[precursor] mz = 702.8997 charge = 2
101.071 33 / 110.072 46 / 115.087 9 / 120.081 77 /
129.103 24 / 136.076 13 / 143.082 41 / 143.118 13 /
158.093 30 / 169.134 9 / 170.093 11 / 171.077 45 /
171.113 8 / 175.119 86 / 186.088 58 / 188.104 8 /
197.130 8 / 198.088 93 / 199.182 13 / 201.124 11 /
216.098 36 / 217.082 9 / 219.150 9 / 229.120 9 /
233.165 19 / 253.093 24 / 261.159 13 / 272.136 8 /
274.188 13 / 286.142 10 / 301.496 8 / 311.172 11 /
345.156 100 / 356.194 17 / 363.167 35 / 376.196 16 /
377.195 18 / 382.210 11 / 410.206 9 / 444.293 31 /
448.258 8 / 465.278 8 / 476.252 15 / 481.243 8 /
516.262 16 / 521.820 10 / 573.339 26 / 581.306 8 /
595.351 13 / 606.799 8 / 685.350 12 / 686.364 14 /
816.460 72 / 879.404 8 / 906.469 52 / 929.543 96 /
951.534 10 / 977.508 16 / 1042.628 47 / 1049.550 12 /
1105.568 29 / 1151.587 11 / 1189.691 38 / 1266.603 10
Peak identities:
ion	m/z
y1 +R	175.119
y2 +V	274.188
y4 +GI	444.293
y5 +E	573.339
y7 +DK	816.460
y8 +I	929.543
y8^2	465.278
y9 +I	1042.628
y9^2	521.820
y10 +F	1189.691
y10^2	595.351
b2 +(+57.02)-GT	216.098
b3 +F	363.167
b4 +I	476.252
y1-NH3	158.093
b2-H2O	198.088
b3-H2O	345.156
a2	188.104
a4	448.258
GI-CO internal	143.118
GI internal	171.113
ID-CO internal	201.124
ID internal	229.120
FI-CO internal	233.165
FI internal	261.159
imm(F)	120.081
Peptide: (+57.02)-GTFIIDKEGIVR (more likely than not)
Observed mass: 1403.785 Da

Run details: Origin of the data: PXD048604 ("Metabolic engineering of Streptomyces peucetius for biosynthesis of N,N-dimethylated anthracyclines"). Taxon: Streptomyces peucetius subsp. caesius. Proteins were subjected to digestion with trypsin. Run on Q Exactive HF, fragmented with HCD.